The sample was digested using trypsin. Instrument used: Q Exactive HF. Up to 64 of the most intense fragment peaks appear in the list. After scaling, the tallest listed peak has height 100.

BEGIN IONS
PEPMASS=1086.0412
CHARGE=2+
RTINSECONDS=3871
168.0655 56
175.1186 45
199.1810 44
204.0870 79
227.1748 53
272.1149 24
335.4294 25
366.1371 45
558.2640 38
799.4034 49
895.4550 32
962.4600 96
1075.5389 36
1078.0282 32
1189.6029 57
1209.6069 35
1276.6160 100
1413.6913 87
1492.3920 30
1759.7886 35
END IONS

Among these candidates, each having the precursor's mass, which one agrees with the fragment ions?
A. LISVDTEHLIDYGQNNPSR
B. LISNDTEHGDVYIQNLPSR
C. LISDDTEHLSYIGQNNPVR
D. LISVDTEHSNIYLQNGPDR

It's D: LISVDTEHSNIYLQNGPDR.

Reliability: very strong, 99%
Matched peaks: y1 = 175.12, y5 = 558.26, y7 = 799.40, y8 = 962.46, y9 = 1075.54, y10 = 1189.60, y11 = 1276.62, y12 = 1413.69, b2 = 227.17, b8 = 895.46, b11 = 1209.61, a2 = 199.18